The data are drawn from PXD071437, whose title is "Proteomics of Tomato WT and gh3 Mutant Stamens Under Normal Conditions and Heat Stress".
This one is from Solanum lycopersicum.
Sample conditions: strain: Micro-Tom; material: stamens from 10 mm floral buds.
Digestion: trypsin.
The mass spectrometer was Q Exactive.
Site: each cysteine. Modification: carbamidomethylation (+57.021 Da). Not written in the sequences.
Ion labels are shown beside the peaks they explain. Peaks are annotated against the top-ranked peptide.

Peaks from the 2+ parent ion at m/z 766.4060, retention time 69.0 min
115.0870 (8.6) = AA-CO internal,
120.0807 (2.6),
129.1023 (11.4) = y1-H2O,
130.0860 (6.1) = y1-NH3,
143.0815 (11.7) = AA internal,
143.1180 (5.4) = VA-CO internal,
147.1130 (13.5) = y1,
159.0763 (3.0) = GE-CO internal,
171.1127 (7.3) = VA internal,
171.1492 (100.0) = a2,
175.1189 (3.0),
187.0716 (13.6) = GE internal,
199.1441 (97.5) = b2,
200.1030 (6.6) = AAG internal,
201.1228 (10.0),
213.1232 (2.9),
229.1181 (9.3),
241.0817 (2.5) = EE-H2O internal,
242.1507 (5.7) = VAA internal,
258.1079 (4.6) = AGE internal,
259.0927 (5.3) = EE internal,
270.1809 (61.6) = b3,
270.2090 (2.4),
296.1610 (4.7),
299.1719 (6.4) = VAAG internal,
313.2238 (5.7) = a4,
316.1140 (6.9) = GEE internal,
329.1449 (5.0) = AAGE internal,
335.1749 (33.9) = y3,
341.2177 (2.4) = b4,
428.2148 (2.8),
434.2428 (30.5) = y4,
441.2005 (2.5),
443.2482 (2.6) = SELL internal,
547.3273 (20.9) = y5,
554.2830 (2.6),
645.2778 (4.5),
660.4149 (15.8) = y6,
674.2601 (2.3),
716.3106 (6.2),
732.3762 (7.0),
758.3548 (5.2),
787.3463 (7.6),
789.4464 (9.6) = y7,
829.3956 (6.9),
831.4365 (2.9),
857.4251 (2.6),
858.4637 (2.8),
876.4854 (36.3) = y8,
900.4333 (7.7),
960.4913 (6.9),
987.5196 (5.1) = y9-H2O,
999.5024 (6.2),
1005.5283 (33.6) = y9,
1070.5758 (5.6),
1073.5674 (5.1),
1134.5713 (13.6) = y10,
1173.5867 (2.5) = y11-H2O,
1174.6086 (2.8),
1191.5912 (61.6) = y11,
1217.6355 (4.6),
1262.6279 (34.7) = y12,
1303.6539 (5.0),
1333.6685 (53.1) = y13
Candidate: VVAAGEESELLVGMK (confidence 0.99)
Elemental formula: C66H114N16O23S; Calculated mass: 1530.7963 Da; Share of listed intensity explained: 85%; Cleavages seen: 12 of 14; Source protein: FAM50A/XAP5 C-terminal domain-containing protein (A0A3Q7ETZ9); Location: 353-367; Taxon: Solanum lycopersicum